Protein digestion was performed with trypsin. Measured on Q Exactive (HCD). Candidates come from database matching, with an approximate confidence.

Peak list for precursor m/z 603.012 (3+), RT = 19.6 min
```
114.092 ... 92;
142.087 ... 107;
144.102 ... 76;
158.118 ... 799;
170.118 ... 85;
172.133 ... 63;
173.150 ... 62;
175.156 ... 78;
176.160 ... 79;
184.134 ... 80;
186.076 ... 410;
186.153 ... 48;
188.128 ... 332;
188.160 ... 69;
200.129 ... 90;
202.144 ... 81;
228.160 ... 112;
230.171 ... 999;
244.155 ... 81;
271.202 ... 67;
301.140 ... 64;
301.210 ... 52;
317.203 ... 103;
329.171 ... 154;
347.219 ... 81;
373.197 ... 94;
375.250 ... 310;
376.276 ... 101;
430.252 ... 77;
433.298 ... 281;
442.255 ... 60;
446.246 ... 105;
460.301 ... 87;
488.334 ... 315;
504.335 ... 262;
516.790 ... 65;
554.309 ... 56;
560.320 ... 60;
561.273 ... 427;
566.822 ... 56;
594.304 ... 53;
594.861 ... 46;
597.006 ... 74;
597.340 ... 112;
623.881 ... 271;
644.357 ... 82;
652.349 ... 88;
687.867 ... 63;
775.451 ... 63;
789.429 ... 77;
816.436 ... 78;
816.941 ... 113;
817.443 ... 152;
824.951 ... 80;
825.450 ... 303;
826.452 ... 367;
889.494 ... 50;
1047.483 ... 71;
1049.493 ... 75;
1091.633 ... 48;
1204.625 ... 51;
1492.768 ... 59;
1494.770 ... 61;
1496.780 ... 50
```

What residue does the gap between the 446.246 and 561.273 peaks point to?
The peaks are 115.027 apart, matching aspartate (D) with residue mass 115.027.

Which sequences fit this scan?
[+229.1629]-SEDK[+229.1629]NGDVAGK[+229.1629]
ID confidence: 0.99

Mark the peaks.
230.171 whole tag
244.155 y3-NH3^2+
317.203 b1
376.276 y1
433.298 y2
446.246 b2
504.335 y3
516.790 b5^2+
561.273 b3
594.304 b7-NH3^2+
597.006 parent-H2O^3+
597.340 parent-NH3^3+
623.881 y8^2+
644.357 int. DK[+229.1629]NG
652.349 b8^2+
687.867 b9^2+
775.451 y6
889.494 y7
1204.625 b7

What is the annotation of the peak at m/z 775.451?
The ion y6 gives the peak at m/z 775.451; it corresponds to the last 6 residues (GDVAGK), charge 1+.

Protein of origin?
F-box only protein 40 (Fbxo40, P62932), residues 239 to 249.